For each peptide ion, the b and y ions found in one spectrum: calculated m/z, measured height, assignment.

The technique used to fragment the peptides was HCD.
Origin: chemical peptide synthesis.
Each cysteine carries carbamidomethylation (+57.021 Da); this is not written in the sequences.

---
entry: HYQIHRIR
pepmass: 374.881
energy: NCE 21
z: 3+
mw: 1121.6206
masses: [175.119,288.203,301.130,347.727,411.756,418.220,429.188,474.762,493.288]
heights: [8,1,7,2,26,5,1,2,100]
label: ["y1","y2","b2","y5 2+","y6 2+","b6 2+","b3","b7 2+","y7 2+"]

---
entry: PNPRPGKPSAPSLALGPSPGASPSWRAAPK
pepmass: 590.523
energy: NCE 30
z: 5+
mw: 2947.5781
masses: [147.113,212.103,244.166,311.175,315.203,386.240,396.216,408.888,433.910,437.898,456.756,457.589,465.257,466.259,470.249,489.256,495.284,500.272,501.778,514.291,526.951,535.791,542.341,550.304,564.301,575.653,593.820,612.828,650.362,656.344,685.881,704.870,728.420,733.381,742.423,747.426,770.933,789.923,815.452,825.442,862.976,912.505,931.511,999.537,1002.548,1070.574,1127.596,1224.648,1311.680]
heights: [2,12,12,1,1,1,1,35,4,2,4,10,5,1,15,4,3,3,2,4,1,4,1,1,14,1,5,100,11,20,42,24,4,25,12,2,24,4,1,1,2,8,1,3,2,1,2,2,1]
label: ["y1","b2","y2","b9 3+","y3","y4","b12 3+","y12 3+","b13 3+","y13 3+","y8 2+","b14 3+","b4","b9 2+","y14 3+","y15 3+","b15 3+","y9 2+","b10 2+","b16 3+","y16 3+","y10 2+","y5","b11 2+","y11 2+","b18 3+","b12 2+","y12 2+","b13 2+","y13 2+","b14 2+","y14 2+","y6","y15 2+","b15 2+","b7","b16 2+","y16 2+","y7","y17 2+","b18 2+","y8","b9","y9","b10","y10","y11","y12","y13"]

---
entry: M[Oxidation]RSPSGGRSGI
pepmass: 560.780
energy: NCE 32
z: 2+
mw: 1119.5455
masses: [132.102,189.123,276.155,304.144,365.696,391.176,409.212,423.206,487.262,495.233,546.299,730.384,817.416]
heights: [8,9,14,17,18,10,12,27,15,10,15,100,95]
label: ["y1","y2","y3","b2","y8 2+","b3","y9 2+","b8 2+","y10 2+","b10 2+","y6","y8","y9"]

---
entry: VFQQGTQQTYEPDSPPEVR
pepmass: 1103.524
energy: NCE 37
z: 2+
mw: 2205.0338
masses: [175.119,247.144,274.187,375.203,403.230,500.283,503.261,597.336,661.330,684.367,789.389,799.394,896.447,1025.490,1188.553,1289.601,1417.659,1545.718,1646.766,1703.787]
heights: [16,8,26,7,2,10,2,49,3,100,2,3,65,14,15,17,11,4,5,8]
label: ["y1","b2","y2","b3","y3","y4","b4","y5","b6","y6","b7","y7","y8","y9","y10","y11","y12","y13","y14","y15"]

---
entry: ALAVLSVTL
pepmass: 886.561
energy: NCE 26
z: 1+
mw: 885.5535
masses: [185.128,233.150,256.166,332.218,355.234,419.250,468.318,532.334,555.350,631.403,654.419,702.440,755.466]
heights: [5,10,35,3,100,4,60,17,49,6,20,2,24]
label: ["b2","y2","b3","y3","b4","y4","b5","y5","b6","y6","b7","y7","b8"]

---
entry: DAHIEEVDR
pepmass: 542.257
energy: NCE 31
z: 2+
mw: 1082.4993
masses: [175.119,187.071,290.146,324.130,389.214,437.214,449.225,484.743,518.257,566.257,647.299,695.299,760.384,794.368,897.442,909.395]
heights: [24,2,2,78,9,15,100,17,18,6,89,6,96,2,8,4]
label: ["y1","b2","y2","b3","y3","b4","y7 2+","y8 2+","y4","b5","y5","b6","y6","b7","y7","b8"]

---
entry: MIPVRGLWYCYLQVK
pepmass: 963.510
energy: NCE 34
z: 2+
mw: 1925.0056
masses: [147.113,245.132,246.181,374.240,487.324,597.354,638.820,767.460,841.448,953.539,973.481,1116.602,1276.633,1439.696,1552.780,1680.839,1681.888]
heights: [96,60,100,39,29,18,24,22,58,52,17,52,63,53,69,48,82]
label: ["y1","b2","y2","y3","y4","b5","b10 2+","b7","y13 2+","b8","y7","b9","b10","b11","b12","b13","y13"]

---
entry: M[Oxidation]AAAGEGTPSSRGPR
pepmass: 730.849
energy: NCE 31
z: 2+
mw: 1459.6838
masses: [175.119,219.080,272.172,290.117,329.193,361.154,378.709,457.744,547.218,550.776,586.294,621.813,657.331,705.287,756.411,857.459,914.480,1043.523,1100.544,1132.505,1171.581]
heights: [13,41,8,35,24,17,11,100,13,11,15,32,27,9,30,7,27,6,14,10,14]
label: ["y1","b2","y2","b3","y3","b4","y7 2+","y9 2+","b6","y11 2+","y12 2+","y13 2+","y14 2+","b8","y7","y8","y9","y10","y11","b12","y12"]

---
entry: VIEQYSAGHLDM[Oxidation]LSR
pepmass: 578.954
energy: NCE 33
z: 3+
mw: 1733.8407
masses: [175.119,213.160,262.151,342.202,375.235,444.224,470.261,472.735,508.253,522.270,551.769,633.301,637.297,680.814,697.330,750.381,761.851,818.393,887.440,944.462,1015.499,1102.531,1265.594]
heights: [30,100,15,10,8,31,3,31,34,24,77,88,34,5,27,39,94,20,26,44,21,31,16]
label: ["y1","b2","y2","b3","y3","y7 2+","b4","y8 2+","y9 2+","y4","y10 2+","y11 2+","y5","b12 2+","y12 2+","y6","y13 2+","y14 2+","y7","y8","y9","y10","y11"]

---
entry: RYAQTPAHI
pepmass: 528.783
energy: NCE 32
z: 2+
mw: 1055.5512
masses: [132.102,269.161,310.661,340.198,437.251,463.236,519.267,620.315,788.405,925.464]
heights: [2,38,3,2,7,25,5,21,100,3]
label: ["y1","y2","b5 2+","y3","y4","b8 2+","b4","b5","b7","b8"]

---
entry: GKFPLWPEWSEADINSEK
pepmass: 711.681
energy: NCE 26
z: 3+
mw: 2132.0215
masses: [147.113,186.124,272.168,276.155,333.192,363.187,365.208,388.693,413.734,430.245,477.230,478.255,496.730,543.329,571.295,589.770,590.314,614.811,679.332,702.818,705.341,714.851,729.408,776.378,795.857,900.926,905.421,955.504,974.460,992.453,993.965,1141.583,1178.532,1228.615,1307.575,1404.628]
heights: [4,17,1,1,10,6,1,1,5,1,15,7,6,18,11,14,13,11,6,100,38,6,72,62,21,9,32,30,14,57,2,8,24,3,5,7]
label: ["y1","b2","b5 2+","y2","b3","y3","b6 2+","y7 2+","b7 2+","b4","y4","b8 2+","y9 2+","b5","b9 2+","y10 2+","y5","b10 2+","b11 2+","y12 2+","y6","b12 2+","b6","y7","y13 2+","y15 2+","y8","b8","y16 2+","y9","b17 2+","b9","y10","b10","y11","y12"]

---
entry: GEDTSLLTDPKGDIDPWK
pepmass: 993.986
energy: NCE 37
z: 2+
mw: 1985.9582
masses: [147.113,187.071,302.098,333.192,403.146,430.245,490.178,545.272,603.262,658.356,773.383,830.404,1055.552,1271.627,1384.711,1497.795]
heights: [18,22,23,40,17,100,9,14,10,12,6,22,69,5,6,5]
label: ["y1","b2","b3","y2","b4","y3","b5","y4","b6","y5","y6","y7","y9","y11","y12","y13"]

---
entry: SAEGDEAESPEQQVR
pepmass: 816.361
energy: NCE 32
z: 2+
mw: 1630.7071
masses: [159.076,175.119,274.187,288.119,402.246,460.167,530.305,589.210,659.347,660.247,756.400,843.432,972.474,1043.512,1172.554,1287.581,1344.603]
heights: [28,16,6,11,8,11,15,4,5,6,97,100,64,56,28,16,24]
label: ["b2","y1","y2","b3","y3","b5","y4","b6","y5","b7","y6","y7","y8","y9","y10","y11","y12"]

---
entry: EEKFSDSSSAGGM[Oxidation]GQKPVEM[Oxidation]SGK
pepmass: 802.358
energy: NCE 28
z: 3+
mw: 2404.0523
masses: [204.134,291.166,387.187,438.202,534.256,567.244,621.288,669.313,704.832,736.315,748.348,763.365,791.864,835.380,892.893,936.409,984.436,1009.943,1073.991]
heights: [6,8,14,7,29,10,10,10,8,9,14,57,16,39,31,84,8,100,13]
label: ["y2","y3","b3","y4","b4","y5","b5","y13 2+","y14 2+","b6","y15 2+","y7","y16 2+","y17 2+","y18 2+","y19 2+","b19 2+","y20 2+","y21 2+"]